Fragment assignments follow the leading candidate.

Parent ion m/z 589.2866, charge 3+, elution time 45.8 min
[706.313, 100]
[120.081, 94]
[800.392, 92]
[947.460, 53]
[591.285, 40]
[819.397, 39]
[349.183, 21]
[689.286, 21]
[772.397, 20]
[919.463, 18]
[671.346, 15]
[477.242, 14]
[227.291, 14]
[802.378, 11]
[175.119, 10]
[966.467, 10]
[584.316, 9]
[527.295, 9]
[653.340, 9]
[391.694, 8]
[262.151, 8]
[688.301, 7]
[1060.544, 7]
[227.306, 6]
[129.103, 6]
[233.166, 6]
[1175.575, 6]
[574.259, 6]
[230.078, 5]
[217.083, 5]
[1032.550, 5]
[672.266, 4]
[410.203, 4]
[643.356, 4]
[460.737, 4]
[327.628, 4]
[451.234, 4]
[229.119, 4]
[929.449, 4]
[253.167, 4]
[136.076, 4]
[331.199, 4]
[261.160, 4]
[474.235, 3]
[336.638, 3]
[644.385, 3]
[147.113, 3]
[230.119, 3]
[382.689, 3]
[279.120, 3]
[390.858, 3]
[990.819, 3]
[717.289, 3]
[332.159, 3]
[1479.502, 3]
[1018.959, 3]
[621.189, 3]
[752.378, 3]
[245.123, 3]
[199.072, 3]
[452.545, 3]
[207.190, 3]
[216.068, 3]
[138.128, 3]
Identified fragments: 175.119 (y1) | 262.151 (y2) | 349.183 (y3) | 477.242 (y4) | 591.285 (y5) | 706.313 (y6) | 819.397 (y7) | 410.203 (y7^2) | 966.467 (y8) | 527.295 (b4) | 584.316 (b5) | 671.346 (b6) | 800.392 (b7) | 947.460 (b8) | 474.235 (b8^2) | 1060.544 (b9) | 1175.575 (b10) | 245.123 (y2-17) | 332.159 (y3-17) | 230.119 (y4-18^2) | 574.259 (y5-17) | 688.301 (y6-18) | 689.286 (y6-17) | 802.378 (y7-17) | 253.167 (b2-17) | 653.340 (b6-18) | 391.694 (b7-18^2) | 929.449 (b8-18) | 643.356 (a6) | 772.397 (a7) | 919.463 (a8) | 1032.550 (a9) | 199.072 (internal-SE-18) | 217.083 (internal-SE) | 229.119 (internal-LD) | 230.078 (internal-DN) | 233.166 (internal-FL-28) | 261.160 (internal-FL) | 120.081 (immonium F)
Match: LRQEGSEFLDNQSSR [firm]
Modifications: none
Chemical formula: C72H116N24O28
Calculated monoisotopic mass: 1764.8391 Da
Cleavages seen: 11 of 14
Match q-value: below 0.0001
Observed mass: 1764.838 Da
Residues whose order the peaks leave open: L1-E4

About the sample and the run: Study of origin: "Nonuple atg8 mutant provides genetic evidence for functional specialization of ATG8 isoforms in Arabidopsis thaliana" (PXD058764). The sample was prepared from Arabidopsis thaliana. Conditions of this sample: strain: Col-0; material: seedlings, 7-day-old; extract: streptavidin pull-down of biotinylated proteins, on-bead trypsin digest. Proteolysis was carried out with trypsin. Instrument: Orbitrap Exploris 480, HCD.